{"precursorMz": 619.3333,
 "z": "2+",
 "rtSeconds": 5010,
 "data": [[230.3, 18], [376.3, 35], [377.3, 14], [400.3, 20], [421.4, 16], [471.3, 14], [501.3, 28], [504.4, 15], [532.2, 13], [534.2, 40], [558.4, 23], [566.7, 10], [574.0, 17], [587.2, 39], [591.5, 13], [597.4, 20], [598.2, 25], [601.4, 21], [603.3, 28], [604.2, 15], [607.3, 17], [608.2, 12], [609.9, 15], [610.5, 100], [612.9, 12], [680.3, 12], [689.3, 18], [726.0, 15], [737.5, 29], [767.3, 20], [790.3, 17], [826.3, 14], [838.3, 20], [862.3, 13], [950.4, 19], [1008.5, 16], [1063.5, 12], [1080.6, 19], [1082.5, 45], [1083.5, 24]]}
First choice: [+229.1629]-GLASMTC[+57.0215]LR (prob. 99%)
PTMs: a TMT 6/10/11-plex tag on the N-terminus and carbamidomethylation on C7 | Molecular formula: C48[13C]4H93N14[15N]O15S2 | Theoretical neutral mass: 1236.6522 Da | Mass error: -0.1 ppm | Bonds covered: 7 of 8 | Protein: Dead deah box helicase (PAPYR_3135, A0ABQ8UQE9) | Taxon: Paratrimastix pyriformis | Precursor neutral mass: 1236.652 Da
Peak labels:
400.3	b2
471.3	b3
532.2	y4-NH3
558.4	b4
610.5	p-H2O++
680.3	y5
689.3	b5
767.3	y6
790.3	b6
838.3	y7
950.4	b7
1063.5	b8

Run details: Biological source: Paratrimastix pyriformis. enzyme=trypsin. Data were collected with CID fragmentation on Orbitrap Fusion. MS2 resolution: low (0.5 m/z tolerance).